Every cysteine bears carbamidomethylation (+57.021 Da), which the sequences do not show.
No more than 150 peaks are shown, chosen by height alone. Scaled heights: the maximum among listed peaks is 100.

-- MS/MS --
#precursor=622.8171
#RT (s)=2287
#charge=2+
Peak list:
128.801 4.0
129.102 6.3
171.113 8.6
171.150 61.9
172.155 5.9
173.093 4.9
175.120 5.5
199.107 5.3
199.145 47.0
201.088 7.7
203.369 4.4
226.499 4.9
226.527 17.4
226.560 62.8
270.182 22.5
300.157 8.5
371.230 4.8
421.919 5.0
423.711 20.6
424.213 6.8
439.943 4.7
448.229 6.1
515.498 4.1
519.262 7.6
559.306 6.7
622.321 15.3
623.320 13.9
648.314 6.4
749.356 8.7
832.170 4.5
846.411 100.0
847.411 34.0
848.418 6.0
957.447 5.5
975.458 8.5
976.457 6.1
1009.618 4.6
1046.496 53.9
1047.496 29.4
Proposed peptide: VVAEPTEASWR
Confidence: secure
Modified residues: none
Chemical formula: C55H85N15O18
Monoisotopic mass: 1243.6197 Da
Precursor error: -0.0 ppm
Observed mass: 1243.620 Da
Ion assignments: 175.120 is y1, 448.229 is y3, 519.262 is y4, 648.314 is y5, 749.356 is y6, 846.411 is y7, 423.711 is y7++, 975.458 is y8, 1046.496 is y9, 199.145 is b2, 270.182 is b3, 957.447 is y8-H2O, 171.150 is a2, 171.113 is internal VA, 173.093 is internal AE-CO, 199.107 is internal PT, 201.088 is internal AE, 300.157 is internal VAE, 172.155 is a2 M+1, 424.213 is y7++ M+1, 847.411 is y7 M+1, 848.418 is y7 M+2, 976.457 is y8 M+1, 1047.496 is y9 M+1

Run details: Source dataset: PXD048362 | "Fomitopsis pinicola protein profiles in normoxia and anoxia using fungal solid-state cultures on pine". The sample was sourced from Fomitopsis pinicola. Shotgun proteomics compared the brown-rot fungus Fomitopsis pinicola grown in solid-state culture on pine wood under normoxia (air) and anoxia (nitrogen). The aim was to characterise the molecular changes, including wood-degrading enzymes, induced by each atmosphere. Proteolysis: trypsin. Recorded on Orbitrap Exploris 480.